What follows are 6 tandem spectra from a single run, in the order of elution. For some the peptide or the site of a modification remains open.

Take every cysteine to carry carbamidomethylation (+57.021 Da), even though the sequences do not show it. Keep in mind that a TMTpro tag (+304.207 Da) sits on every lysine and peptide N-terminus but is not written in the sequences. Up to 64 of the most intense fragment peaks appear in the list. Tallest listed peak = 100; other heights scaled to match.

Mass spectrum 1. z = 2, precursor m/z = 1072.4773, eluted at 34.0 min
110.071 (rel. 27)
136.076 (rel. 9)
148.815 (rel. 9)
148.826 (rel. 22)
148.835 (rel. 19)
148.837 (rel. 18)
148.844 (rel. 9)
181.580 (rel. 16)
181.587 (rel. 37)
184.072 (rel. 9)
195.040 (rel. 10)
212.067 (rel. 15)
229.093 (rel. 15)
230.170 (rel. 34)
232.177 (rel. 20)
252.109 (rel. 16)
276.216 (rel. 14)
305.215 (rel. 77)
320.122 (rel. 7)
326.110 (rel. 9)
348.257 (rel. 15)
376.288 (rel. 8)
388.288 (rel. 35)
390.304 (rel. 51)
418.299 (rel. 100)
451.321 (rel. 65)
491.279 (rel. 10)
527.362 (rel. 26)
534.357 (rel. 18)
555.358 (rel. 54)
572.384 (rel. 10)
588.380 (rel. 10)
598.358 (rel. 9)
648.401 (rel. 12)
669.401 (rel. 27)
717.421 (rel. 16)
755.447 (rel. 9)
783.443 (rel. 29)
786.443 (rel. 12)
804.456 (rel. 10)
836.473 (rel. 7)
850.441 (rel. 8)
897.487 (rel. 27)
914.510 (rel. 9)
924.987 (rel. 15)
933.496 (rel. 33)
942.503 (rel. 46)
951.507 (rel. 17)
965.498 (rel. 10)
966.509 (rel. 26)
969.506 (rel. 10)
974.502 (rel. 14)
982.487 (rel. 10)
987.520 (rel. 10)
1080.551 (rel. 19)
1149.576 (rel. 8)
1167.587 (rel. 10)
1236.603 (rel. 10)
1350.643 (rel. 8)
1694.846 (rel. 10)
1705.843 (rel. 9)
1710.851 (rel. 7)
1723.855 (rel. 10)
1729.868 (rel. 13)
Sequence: LHNNNS[+79.9663]NSS[+79.9663]NM[+15.9949]K (80%) or LHNNNS[+79.9663]NS[+79.9663]SNM[+15.9949]K (10%) or LHNNNSNS[+79.9663]S[+79.9663]NM[+15.9949]K (5%)
The peaks do not settle the modification site.
Assigned peaks for the first candidate:
110.071 (rel. 27) [H immonium]
136.076 (rel. 9) [unassigned]
148.815 (rel. 9) [unassigned]
148.826 (rel. 22) [unassigned]
148.835 (rel. 19) [unassigned]
148.837 (rel. 18) [unassigned]
148.844 (rel. 9) [unassigned]
181.580 (rel. 16) [unassigned]
181.587 (rel. 37) [unassigned]
184.072 (rel. 9) [unassigned]
195.040 (rel. 10) [unassigned]
212.067 (rel. 15) [unassigned]
229.093 (rel. 15) [unassigned]
230.170 (rel. 34) [unassigned]
232.177 (rel. 20) [unassigned]
252.109 (rel. 16) [unassigned]
276.216 (rel. 14) [unassigned]
305.215 (rel. 77) [whole tag]
320.122 (rel. 7) [unassigned]
326.110 (rel. 9) [unassigned]
348.257 (rel. 15) [unassigned]
376.288 (rel. 8) [unassigned]
388.288 (rel. 35) [unassigned]
390.304 (rel. 51) [a1]
418.299 (rel. 100) [b1]
451.321 (rel. 65) [y1]
491.279 (rel. 10) [unassigned]
527.362 (rel. 26) [a2]
534.357 (rel. 18) [y2-CH4SO]
555.358 (rel. 54) [b2]
572.384 (rel. 10) [unassigned]
588.380 (rel. 10) [unassigned]
598.358 (rel. 9) [y2]
648.401 (rel. 12) [y3-CH4SO]
669.401 (rel. 27) [b3]
717.421 (rel. 16) [unassigned]
755.447 (rel. 9) [a4]
783.443 (rel. 29) [b4]
786.443 (rel. 12) [unassigned]
804.456 (rel. 10) [unassigned]
836.473 (rel. 7) [unassigned]
850.441 (rel. 8) [unassigned]
897.487 (rel. 27) [b5]
914.510 (rel. 9) [unassigned]
924.987 (rel. 15) [unassigned]
933.496 (rel. 33) [unassigned]
942.503 (rel. 46) [unassigned]
951.507 (rel. 17) [unassigned]
965.498 (rel. 10) [unassigned]
966.509 (rel. 26) [b6-H3PO4]
969.506 (rel. 10) [unassigned]
974.502 (rel. 14) [unassigned]
982.487 (rel. 10) [y6-H3PO4]
987.520 (rel. 10) [unassigned]
1080.551 (rel. 19) [b7-H3PO4]
1149.576 (rel. 8) [unassigned]
1167.587 (rel. 10) [b8-H3PO4]
1236.603 (rel. 10) [unassigned]
1350.643 (rel. 8) [unassigned]
1694.846 (rel. 10) [unassigned]
1705.843 (rel. 9) [unassigned]
1710.851 (rel. 7) [unassigned]
1723.855 (rel. 10) [unassigned]
1729.868 (rel. 13) [unassigned]

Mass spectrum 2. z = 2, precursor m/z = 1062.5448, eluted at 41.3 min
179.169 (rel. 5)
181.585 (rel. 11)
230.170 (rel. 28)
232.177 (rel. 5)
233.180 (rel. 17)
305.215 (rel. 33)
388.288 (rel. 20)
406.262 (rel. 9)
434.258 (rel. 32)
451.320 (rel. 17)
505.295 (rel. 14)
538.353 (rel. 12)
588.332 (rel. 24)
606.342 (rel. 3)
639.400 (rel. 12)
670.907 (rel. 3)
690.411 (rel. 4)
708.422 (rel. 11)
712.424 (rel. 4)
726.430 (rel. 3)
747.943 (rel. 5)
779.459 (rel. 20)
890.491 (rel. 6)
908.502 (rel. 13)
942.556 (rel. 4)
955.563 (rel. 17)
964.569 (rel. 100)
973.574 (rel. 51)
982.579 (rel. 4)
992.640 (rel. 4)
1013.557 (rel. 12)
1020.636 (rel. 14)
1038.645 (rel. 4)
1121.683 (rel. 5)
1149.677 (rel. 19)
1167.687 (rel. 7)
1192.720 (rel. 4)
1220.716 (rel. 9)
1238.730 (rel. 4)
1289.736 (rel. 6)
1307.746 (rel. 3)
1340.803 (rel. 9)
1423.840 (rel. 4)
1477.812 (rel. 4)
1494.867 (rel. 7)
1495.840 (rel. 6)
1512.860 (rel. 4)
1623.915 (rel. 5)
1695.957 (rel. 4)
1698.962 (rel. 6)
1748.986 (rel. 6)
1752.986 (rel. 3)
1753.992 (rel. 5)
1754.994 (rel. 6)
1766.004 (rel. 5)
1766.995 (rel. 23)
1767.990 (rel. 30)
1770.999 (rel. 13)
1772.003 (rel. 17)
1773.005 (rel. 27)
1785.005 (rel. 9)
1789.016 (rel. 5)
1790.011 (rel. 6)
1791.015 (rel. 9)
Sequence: EAT[+79.9663]KEAS[+79.9663]TSK (90%) or EAT[+79.9663]KEAST[+79.9663]SK (10%)
The peaks do not settle the modification site.
PTMs: phosphorylation on T3 and phosphorylation on S7; Elemental formula: C66[13C]21H151N15[15N]6O34P2
Assigned peaks for the first candidate:
179.169 (rel. 5) [unassigned]
181.585 (rel. 11) [unassigned]
230.170 (rel. 28) [unassigned]
232.177 (rel. 5) [unassigned]
233.180 (rel. 17) [unassigned]
305.215 (rel. 33) [whole tag]
388.288 (rel. 20) [unassigned]
406.262 (rel. 9) [a1]
434.258 (rel. 32) [b1]
451.320 (rel. 17) [y1]
505.295 (rel. 14) [b2]
538.353 (rel. 12) [y2]
588.332 (rel. 24) [b3-H3PO4]
606.342 (rel. 3) [unassigned]
639.400 (rel. 12) [y3]
670.907 (rel. 3) [y7-H3PO4²⁺]
690.411 (rel. 4) [unassigned]
708.422 (rel. 11) [y4-H3PO4]
712.424 (rel. 4) [unassigned]
726.430 (rel. 3) [unassigned]
747.943 (rel. 5) [unassigned]
779.459 (rel. 20) [y5-H3PO4]
890.491 (rel. 6) [unassigned]
908.502 (rel. 13) [y6-H3PO4]
942.556 (rel. 4) [unassigned]
955.563 (rel. 17) [unassigned]
964.569 (rel. 100) [unassigned]
973.574 (rel. 51) [unassigned]
982.579 (rel. 4) [unassigned]
992.640 (rel. 4) [unassigned]
1013.557 (rel. 12) [precursor-H3PO4²⁺]
1020.636 (rel. 14) [b4-H3PO4]
1038.645 (rel. 4) [unassigned]
1121.683 (rel. 5) [unassigned]
1149.677 (rel. 19) [b5-H3PO4]
1167.687 (rel. 7) [unassigned]
1192.720 (rel. 4) [unassigned]
1220.716 (rel. 9) [b6-H3PO4]
1238.730 (rel. 4) [unassigned]
1289.736 (rel. 6) [unassigned]
1307.746 (rel. 3) [unassigned]
1340.803 (rel. 9) [y7-H3PO4]
1423.840 (rel. 4) [unassigned]
1477.812 (rel. 4) [unassigned]
1494.867 (rel. 7) [unassigned]
1495.840 (rel. 6) [unassigned]
1512.860 (rel. 4) [unassigned]
1623.915 (rel. 5) [unassigned]
1695.957 (rel. 4) [unassigned]
1698.962 (rel. 6) [unassigned]
1748.986 (rel. 6) [unassigned]
1752.986 (rel. 3) [unassigned]
1753.992 (rel. 5) [unassigned]
1754.994 (rel. 6) [unassigned]
1766.004 (rel. 5) [unassigned]
1766.995 (rel. 23) [unassigned]
1767.990 (rel. 30) [unassigned]
1770.999 (rel. 13) [unassigned]
1772.003 (rel. 17) [unassigned]
1773.005 (rel. 27) [unassigned]
1785.005 (rel. 9) [unassigned]
1789.016 (rel. 5) [unassigned]
1790.011 (rel. 6) [unassigned]
1791.015 (rel. 9) [unassigned]

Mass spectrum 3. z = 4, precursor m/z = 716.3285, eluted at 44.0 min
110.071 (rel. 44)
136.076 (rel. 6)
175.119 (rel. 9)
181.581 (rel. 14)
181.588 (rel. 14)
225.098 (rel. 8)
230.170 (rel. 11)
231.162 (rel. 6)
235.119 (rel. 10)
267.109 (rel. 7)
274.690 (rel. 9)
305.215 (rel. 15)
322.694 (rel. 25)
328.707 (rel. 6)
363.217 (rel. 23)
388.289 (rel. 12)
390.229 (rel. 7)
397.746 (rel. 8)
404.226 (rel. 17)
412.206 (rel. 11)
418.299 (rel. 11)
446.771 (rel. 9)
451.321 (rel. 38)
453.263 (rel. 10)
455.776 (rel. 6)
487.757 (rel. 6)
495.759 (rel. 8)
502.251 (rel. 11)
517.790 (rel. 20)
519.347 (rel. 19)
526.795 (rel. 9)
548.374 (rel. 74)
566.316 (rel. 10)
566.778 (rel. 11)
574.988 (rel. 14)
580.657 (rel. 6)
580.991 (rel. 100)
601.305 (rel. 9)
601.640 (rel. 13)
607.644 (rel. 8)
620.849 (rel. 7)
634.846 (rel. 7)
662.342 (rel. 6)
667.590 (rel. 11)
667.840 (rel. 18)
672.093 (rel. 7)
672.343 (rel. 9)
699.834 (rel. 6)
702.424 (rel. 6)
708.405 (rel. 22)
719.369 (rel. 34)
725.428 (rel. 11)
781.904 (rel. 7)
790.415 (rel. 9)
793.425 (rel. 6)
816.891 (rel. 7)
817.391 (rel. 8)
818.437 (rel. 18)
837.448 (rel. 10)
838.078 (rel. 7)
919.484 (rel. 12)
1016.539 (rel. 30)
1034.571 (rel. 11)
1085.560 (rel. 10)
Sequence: RNS[+79.9663]YINPHS[+79.9663]HSMHECPK (55%) or RNS[+79.9663]YINPHSHS[+79.9663]MHECPK (45%)
The peaks do not settle the modification site.
Assigned peaks for the first candidate:
110.071 (rel. 44) [H immonium]
136.076 (rel. 6) [Y immonium]
175.119 (rel. 9) [unassigned]
181.581 (rel. 14) [unassigned]
181.588 (rel. 14) [unassigned]
225.098 (rel. 8) [unassigned]
230.170 (rel. 11) [unassigned]
231.162 (rel. 6) [b1²⁺]
235.119 (rel. 10) [unassigned]
267.109 (rel. 7) [unassigned]
274.690 (rel. 9) [y2²⁺]
305.215 (rel. 15) [whole tag]
322.694 (rel. 25) [b3-H3PO4²⁺]
328.707 (rel. 6) [unassigned]
363.217 (rel. 23) [unassigned]
388.289 (rel. 12) [unassigned]
390.229 (rel. 7) [unassigned]
397.746 (rel. 8) [unassigned]
404.226 (rel. 17) [b4-H3PO4²⁺]
412.206 (rel. 11) [unassigned]
418.299 (rel. 11) [unassigned]
446.771 (rel. 9) [unassigned]
451.321 (rel. 38) [y1]
453.263 (rel. 10) [unassigned]
455.776 (rel. 6) [unassigned]
487.757 (rel. 6) [y5²⁺]
495.759 (rel. 8) [unassigned]
502.251 (rel. 11) [unassigned]
517.790 (rel. 20) [b6-H3PO4²⁺]
519.347 (rel. 19) [unassigned]
526.795 (rel. 9) [unassigned]
548.374 (rel. 74) [y2]
566.316 (rel. 10) [b7-H3PO4²⁺]
566.778 (rel. 11) [b6²⁺]
574.988 (rel. 14) [unassigned]
580.657 (rel. 6) [unassigned]
580.991 (rel. 100) [unassigned]
601.305 (rel. 9) [unassigned]
601.640 (rel. 13) [unassigned]
607.644 (rel. 8) [unassigned]
620.849 (rel. 7) [unassigned]
634.846 (rel. 7) [b8-H3PO4²⁺]
662.342 (rel. 6) [unassigned]
667.590 (rel. 11) [unassigned]
667.840 (rel. 18) [unassigned]
672.093 (rel. 7) [unassigned]
672.343 (rel. 9) [unassigned]
699.834 (rel. 6) [y9-H3PO4²⁺]
702.424 (rel. 6) [unassigned]
708.405 (rel. 22) [y3]
719.369 (rel. 34) [unassigned]
725.428 (rel. 11) [unassigned]
781.904 (rel. 7) [unassigned]
790.415 (rel. 9) [unassigned]
793.425 (rel. 6) [unassigned]
816.891 (rel. 7) [y11-H3PO4²⁺]
817.391 (rel. 8) [y11-H3PO4²⁺+i]
818.437 (rel. 18) [unassigned]
837.448 (rel. 10) [y4]
838.078 (rel. 7) [unassigned]
919.484 (rel. 12) [unassigned]
1016.539 (rel. 30) [unassigned]
1034.571 (rel. 11) [b6-H3PO4]
1085.560 (rel. 10) [unassigned]

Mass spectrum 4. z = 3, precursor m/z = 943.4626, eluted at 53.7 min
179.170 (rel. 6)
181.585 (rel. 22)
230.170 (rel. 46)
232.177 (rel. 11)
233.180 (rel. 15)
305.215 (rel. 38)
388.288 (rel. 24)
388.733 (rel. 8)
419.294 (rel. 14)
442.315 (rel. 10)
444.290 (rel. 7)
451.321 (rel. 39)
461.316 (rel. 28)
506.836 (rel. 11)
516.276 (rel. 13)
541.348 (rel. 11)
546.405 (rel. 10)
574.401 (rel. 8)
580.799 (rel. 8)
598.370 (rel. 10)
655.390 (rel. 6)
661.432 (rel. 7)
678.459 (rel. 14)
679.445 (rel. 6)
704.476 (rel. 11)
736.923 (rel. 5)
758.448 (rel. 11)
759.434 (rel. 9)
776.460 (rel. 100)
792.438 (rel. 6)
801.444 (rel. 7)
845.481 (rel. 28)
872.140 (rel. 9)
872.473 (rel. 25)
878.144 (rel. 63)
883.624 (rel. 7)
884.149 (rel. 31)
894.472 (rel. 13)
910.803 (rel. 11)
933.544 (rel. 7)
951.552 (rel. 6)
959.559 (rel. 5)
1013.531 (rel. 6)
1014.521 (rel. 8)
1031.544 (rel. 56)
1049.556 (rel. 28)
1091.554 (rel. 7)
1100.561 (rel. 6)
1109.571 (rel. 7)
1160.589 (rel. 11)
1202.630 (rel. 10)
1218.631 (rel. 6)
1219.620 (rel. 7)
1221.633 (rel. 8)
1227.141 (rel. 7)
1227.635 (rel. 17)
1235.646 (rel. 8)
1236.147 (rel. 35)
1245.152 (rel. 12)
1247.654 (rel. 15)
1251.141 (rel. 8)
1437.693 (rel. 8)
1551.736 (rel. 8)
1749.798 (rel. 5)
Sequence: RISDS[+79.9663]ADEYNNS[+79.9663]EKK (99%)
PTMs: phosphorylation on S5 and phosphorylation on S12; Elemental formula: C95[13C]21H191N25[15N]6O45P2
Assigned peaks:
179.170 (rel. 6) [unassigned]
181.585 (rel. 22) [unassigned]
230.170 (rel. 46) [unassigned]
232.177 (rel. 11) [unassigned]
233.180 (rel. 15) [unassigned]
305.215 (rel. 38) [whole tag]
388.288 (rel. 24) [unassigned]
388.733 (rel. 8) [b4²⁺]
419.294 (rel. 14) [unassigned]
442.315 (rel. 10) [y2²⁺]
444.290 (rel. 7) [unassigned]
451.321 (rel. 39) [y1]
461.316 (rel. 28) [b1]
506.836 (rel. 11) [y3²⁺]
516.276 (rel. 13) [b7-H3PO4²⁺]
541.348 (rel. 11) [y4-H3PO4²⁺]
546.405 (rel. 10) [a2]
574.401 (rel. 8) [b2]
580.799 (rel. 8) [b8-H3PO4²⁺]
598.370 (rel. 10) [y5-H3PO4²⁺]
655.390 (rel. 6) [y6-H3PO4²⁺]
661.432 (rel. 7) [b3]
678.459 (rel. 14) [unassigned]
679.445 (rel. 6) [unassigned]
704.476 (rel. 11) [unassigned]
736.923 (rel. 5) [y7-H3PO4²⁺]
758.448 (rel. 11) [b4-H2O]
759.434 (rel. 9) [b4-NH3]
776.460 (rel. 100) [b4]
792.438 (rel. 6) [unassigned]
801.444 (rel. 7) [y8-H3PO4²⁺]
845.481 (rel. 28) [b5-H3PO4]
872.140 (rel. 9) [unassigned]
872.473 (rel. 25) [unassigned]
878.144 (rel. 63) [unassigned]
883.624 (rel. 7) [y2]
884.149 (rel. 31) [unassigned]
894.472 (rel. 13) [y10-H3PO4²⁺]
910.803 (rel. 11) [precursor-H3PO4³⁺]
933.544 (rel. 7) [unassigned]
951.552 (rel. 6) [unassigned]
959.559 (rel. 5) [unassigned]
1013.531 (rel. 6) [unassigned]
1014.521 (rel. 8) [unassigned]
1031.544 (rel. 56) [b7-H3PO4]
1049.556 (rel. 28) [unassigned]
1091.554 (rel. 7) [unassigned]
1100.561 (rel. 6) [unassigned]
1109.571 (rel. 7) [unassigned]
1160.589 (rel. 11) [b8-H3PO4]
1202.630 (rel. 10) [unassigned]
1218.631 (rel. 6) [unassigned]
1219.620 (rel. 7) [unassigned]
1221.633 (rel. 8) [unassigned]
1227.141 (rel. 7) [unassigned]
1227.635 (rel. 17) [unassigned]
1235.646 (rel. 8) [unassigned]
1236.147 (rel. 35) [unassigned]
1245.152 (rel. 12) [unassigned]
1247.654 (rel. 15) [unassigned]
1251.141 (rel. 8) [unassigned]
1437.693 (rel. 8) [b10-H3PO4]
1551.736 (rel. 8) [b11-H3PO4]
1749.798 (rel. 5) [unassigned]

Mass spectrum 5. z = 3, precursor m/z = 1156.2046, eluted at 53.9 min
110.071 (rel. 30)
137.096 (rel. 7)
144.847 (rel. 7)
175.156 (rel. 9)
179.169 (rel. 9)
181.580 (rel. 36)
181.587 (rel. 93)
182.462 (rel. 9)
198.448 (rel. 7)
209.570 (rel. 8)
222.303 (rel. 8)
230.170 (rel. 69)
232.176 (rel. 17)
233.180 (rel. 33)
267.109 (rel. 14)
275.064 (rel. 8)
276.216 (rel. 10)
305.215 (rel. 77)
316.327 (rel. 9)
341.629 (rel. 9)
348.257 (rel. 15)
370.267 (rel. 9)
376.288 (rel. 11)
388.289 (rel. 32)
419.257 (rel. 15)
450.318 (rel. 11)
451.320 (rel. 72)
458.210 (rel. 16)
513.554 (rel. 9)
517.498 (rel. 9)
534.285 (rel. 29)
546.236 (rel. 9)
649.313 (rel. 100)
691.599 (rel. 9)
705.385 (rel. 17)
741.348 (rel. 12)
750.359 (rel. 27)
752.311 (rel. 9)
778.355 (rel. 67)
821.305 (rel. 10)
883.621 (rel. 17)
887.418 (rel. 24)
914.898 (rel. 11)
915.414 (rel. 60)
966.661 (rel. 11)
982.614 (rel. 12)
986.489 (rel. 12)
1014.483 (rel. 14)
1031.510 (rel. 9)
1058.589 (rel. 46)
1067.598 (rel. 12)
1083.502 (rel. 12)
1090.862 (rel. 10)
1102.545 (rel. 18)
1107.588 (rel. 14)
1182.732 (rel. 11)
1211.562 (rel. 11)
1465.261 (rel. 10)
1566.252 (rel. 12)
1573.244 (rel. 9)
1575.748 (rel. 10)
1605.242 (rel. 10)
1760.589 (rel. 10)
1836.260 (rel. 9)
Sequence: NDDEHVS[+79.9663]QQGEESSYM[+15.9949]SEMKK (40%) or NDDEHVS[+79.9663]QQGEESSYMSEM[+15.9949]KK (25%) or NDDEHVSQQGEESS[+79.9663]YM[+15.9949]SEMKK (15%) or NDDEHVSQQGEES[+79.9663]SYM[+15.9949]SEMKK (10%)
The peaks do not settle the modification site.
Assigned peaks for the first candidate:
110.071 (rel. 30) [H immonium]
137.096 (rel. 7) [unassigned]
144.847 (rel. 7) [unassigned]
175.156 (rel. 9) [unassigned]
179.169 (rel. 9) [unassigned]
181.580 (rel. 36) [unassigned]
181.587 (rel. 93) [unassigned]
182.462 (rel. 9) [unassigned]
198.448 (rel. 7) [unassigned]
209.570 (rel. 8) [unassigned]
222.303 (rel. 8) [unassigned]
230.170 (rel. 69) [unassigned]
232.176 (rel. 17) [unassigned]
233.180 (rel. 33) [unassigned]
267.109 (rel. 14) [unassigned]
275.064 (rel. 8) [unassigned]
276.216 (rel. 10) [unassigned]
305.215 (rel. 77) [whole tag]
316.327 (rel. 9) [unassigned]
341.629 (rel. 9) [unassigned]
348.257 (rel. 15) [unassigned]
370.267 (rel. 9) [unassigned]
376.288 (rel. 11) [unassigned]
388.289 (rel. 32) [unassigned]
419.257 (rel. 15) [b1]
450.318 (rel. 11) [unassigned]
451.320 (rel. 72) [y1]
458.210 (rel. 16) [b5²⁺]
513.554 (rel. 9) [unassigned]
517.498 (rel. 9) [unassigned]
534.285 (rel. 29) [b2]
546.236 (rel. 9) [unassigned]
649.313 (rel. 100) [b3]
691.599 (rel. 9) [unassigned]
705.385 (rel. 17) [unassigned]
741.348 (rel. 12) [unassigned]
750.359 (rel. 27) [a4]
752.311 (rel. 9) [unassigned]
778.355 (rel. 67) [b4]
821.305 (rel. 10) [unassigned]
883.621 (rel. 17) [y2]
887.418 (rel. 24) [a5]
914.898 (rel. 11) [b14-H3PO4²⁺]
915.414 (rel. 60) [b5]
966.661 (rel. 11) [unassigned]
982.614 (rel. 12) [unassigned]
986.489 (rel. 12) [a6]
1014.483 (rel. 14) [b6]
1031.510 (rel. 9) [unassigned]
1058.589 (rel. 46) [unassigned]
1067.598 (rel. 12) [unassigned]
1083.502 (rel. 12) [b7-H3PO4]
1090.862 (rel. 10) [unassigned]
1102.545 (rel. 18) [unassigned]
1107.588 (rel. 14) [unassigned]
1182.732 (rel. 11) [unassigned]
1211.562 (rel. 11) [b8-H3PO4]
1465.261 (rel. 10) [unassigned]
1566.252 (rel. 12) [unassigned]
1573.244 (rel. 9) [unassigned]
1575.748 (rel. 10) [unassigned]
1605.242 (rel. 10) [unassigned]
1760.589 (rel. 10) [unassigned]
1836.260 (rel. 9) [unassigned]

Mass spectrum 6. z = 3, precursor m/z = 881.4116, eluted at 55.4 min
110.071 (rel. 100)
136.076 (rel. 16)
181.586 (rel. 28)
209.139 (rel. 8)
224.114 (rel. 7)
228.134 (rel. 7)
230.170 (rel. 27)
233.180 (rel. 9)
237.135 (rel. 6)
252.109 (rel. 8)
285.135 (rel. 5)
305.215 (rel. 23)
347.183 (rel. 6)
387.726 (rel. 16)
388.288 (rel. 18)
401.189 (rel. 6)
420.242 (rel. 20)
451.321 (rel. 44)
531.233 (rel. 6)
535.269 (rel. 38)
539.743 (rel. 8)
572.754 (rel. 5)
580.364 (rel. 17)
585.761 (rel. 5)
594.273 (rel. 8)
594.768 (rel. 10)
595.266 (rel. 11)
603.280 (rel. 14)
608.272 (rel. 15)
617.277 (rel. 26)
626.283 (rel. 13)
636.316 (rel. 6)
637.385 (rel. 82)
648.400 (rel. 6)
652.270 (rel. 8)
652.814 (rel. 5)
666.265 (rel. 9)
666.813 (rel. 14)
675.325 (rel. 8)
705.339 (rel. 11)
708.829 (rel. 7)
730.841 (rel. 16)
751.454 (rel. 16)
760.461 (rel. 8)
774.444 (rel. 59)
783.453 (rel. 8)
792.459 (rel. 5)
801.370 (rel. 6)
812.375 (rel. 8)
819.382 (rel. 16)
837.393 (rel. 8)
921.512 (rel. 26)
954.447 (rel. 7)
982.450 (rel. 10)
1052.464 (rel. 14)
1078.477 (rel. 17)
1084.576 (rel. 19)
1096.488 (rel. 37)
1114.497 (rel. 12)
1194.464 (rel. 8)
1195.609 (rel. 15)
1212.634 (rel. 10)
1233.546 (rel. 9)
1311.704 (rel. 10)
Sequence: DDTS[+79.9663]NYNHVQYFHGEK (98%)
PTMs: phosphorylation on S4; Elemental formula: C101[13C]14H167N26[15N]4O39P
Assigned peaks:
110.071 (rel. 100) [H immonium]
136.076 (rel. 16) [Y immonium]
181.586 (rel. 28) [unassigned]
209.139 (rel. 8) [HV-CO internal]
224.114 (rel. 7) [NH-CO internal]
228.134 (rel. 7) [VQ internal]
230.170 (rel. 27) [unassigned]
233.180 (rel. 9) [unassigned]
237.135 (rel. 6) [HV internal]
252.109 (rel. 8) [NH internal]
285.135 (rel. 5) [FH internal]
305.215 (rel. 23) [whole tag]
347.183 (rel. 6) [unassigned]
387.726 (rel. 16) [y4²⁺]
388.288 (rel. 18) [unassigned]
401.189 (rel. 6) [unassigned]
420.242 (rel. 20) [b1]
451.321 (rel. 44) [y1]
531.233 (rel. 6) [unassigned]
535.269 (rel. 38) [b2]
539.743 (rel. 8) [unassigned]
572.754 (rel. 5) [unassigned]
580.364 (rel. 17) [y2]
585.761 (rel. 5) [unassigned]
594.273 (rel. 8) [unassigned]
594.768 (rel. 10) [unassigned]
595.266 (rel. 11) [unassigned]
603.280 (rel. 14) [unassigned]
608.272 (rel. 15) [unassigned]
617.277 (rel. 26) [b8-H3PO4²⁺]
626.283 (rel. 13) [unassigned]
636.316 (rel. 6) [b3]
637.385 (rel. 82) [y3]
648.400 (rel. 6) [unassigned]
652.270 (rel. 8) [unassigned]
652.814 (rel. 5) [unassigned]
666.265 (rel. 9) [b8²⁺]
666.813 (rel. 14) [b9-H3PO4²⁺]
675.325 (rel. 8) [unassigned]
705.339 (rel. 11) [b4-H3PO4]
708.829 (rel. 7) [unassigned]
730.841 (rel. 16) [b10-H3PO4²⁺]
751.454 (rel. 16) [unassigned]
760.461 (rel. 8) [unassigned]
774.444 (rel. 59) [y4]
783.453 (rel. 8) [unassigned]
792.459 (rel. 5) [unassigned]
801.370 (rel. 6) [unassigned]
812.375 (rel. 8) [b11-H3PO4²⁺]
819.382 (rel. 16) [b5-H3PO4]
837.393 (rel. 8) [unassigned]
921.512 (rel. 26) [y5]
954.447 (rel. 7) [unassigned]
982.450 (rel. 10) [b6-H3PO4]
1052.464 (rel. 14) [unassigned]
1078.477 (rel. 17) [unassigned]
1084.576 (rel. 19) [y6]
1096.488 (rel. 37) [b7-H3PO4]
1114.497 (rel. 12) [unassigned]
1194.464 (rel. 8) [b7]
1195.609 (rel. 15) [y7-NH3]
1212.634 (rel. 10) [y7]
1233.546 (rel. 9) [b8-H3PO4]
1311.704 (rel. 10) [y8]

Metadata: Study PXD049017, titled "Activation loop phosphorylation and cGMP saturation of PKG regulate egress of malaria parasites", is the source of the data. Species of origin: Plasmodium falciparum 3D7. The study examines how stimulation loop phosphorylation (T695) and cGMP binding regulate the Plasmodium falciparum cGMP-dependent protein kinase PKG during egress. Schizonts from a PKG-GFP control line and rapamycin-treated T695A and T695E mutant lines were synchronised with compound 2, released for 15 minutes, and profiled by TMTpro 18-plex phosphoproteomics. All conditions are mixed in each run. Saponin-lysed schizonts, urea extraction, LysC/trypsin digestion, TMTpro 18-plex labelling, SMOAC (TiO2 and Fe-NTA) phosphopeptide enrichment, high-pH reversed-phase fractionation; nanoLC on 50 cm EASY-Spray column, Orbitrap DDA with HCD MS2 and SPS MS3. Proteins were proteolysed with trypsin. Recorded with HCD fragmentation (instrument: Orbitrap Eclipse).